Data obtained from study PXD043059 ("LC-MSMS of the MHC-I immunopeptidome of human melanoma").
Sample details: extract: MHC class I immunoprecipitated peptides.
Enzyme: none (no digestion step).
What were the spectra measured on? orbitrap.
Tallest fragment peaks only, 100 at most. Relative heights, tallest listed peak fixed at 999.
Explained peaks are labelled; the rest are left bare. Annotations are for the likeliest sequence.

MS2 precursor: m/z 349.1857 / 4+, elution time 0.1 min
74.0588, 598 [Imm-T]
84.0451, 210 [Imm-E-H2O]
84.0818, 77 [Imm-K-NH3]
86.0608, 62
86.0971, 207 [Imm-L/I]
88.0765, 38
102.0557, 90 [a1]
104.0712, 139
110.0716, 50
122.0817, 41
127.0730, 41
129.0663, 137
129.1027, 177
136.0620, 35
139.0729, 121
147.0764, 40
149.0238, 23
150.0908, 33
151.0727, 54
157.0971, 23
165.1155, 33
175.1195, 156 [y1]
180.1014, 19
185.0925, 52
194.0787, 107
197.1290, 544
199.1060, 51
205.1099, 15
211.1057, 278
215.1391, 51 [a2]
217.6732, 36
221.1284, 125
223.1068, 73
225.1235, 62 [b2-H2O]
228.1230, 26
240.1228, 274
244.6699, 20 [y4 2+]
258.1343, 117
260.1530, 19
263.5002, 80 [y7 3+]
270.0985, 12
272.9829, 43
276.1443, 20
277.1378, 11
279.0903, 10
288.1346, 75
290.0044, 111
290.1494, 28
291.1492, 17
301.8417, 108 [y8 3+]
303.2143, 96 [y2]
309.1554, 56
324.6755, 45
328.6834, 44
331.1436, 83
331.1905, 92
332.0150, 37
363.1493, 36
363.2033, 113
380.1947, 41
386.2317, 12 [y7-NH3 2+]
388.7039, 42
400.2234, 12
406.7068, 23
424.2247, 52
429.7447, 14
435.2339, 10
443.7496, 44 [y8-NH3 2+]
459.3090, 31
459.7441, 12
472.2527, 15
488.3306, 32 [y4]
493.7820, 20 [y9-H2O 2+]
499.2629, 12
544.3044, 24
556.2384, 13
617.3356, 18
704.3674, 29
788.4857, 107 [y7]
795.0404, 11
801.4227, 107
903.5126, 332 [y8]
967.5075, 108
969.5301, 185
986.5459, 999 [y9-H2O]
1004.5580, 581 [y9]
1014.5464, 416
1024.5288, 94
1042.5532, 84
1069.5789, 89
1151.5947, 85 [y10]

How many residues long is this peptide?
Length: 12 residues.

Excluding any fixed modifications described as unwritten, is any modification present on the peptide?
Yes, this peptide carries oxidation on M3.

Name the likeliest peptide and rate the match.
EIM[+15.9949]TDRGSGKKR, probability 0.98

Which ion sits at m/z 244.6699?
The ion y4 2+ gives the peak at m/z 244.6699; it corresponds to the last 4 residues (GKKR), charge 2+.

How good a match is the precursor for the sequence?
Calculated m/z: 349.1859; error: -0.5 ppm.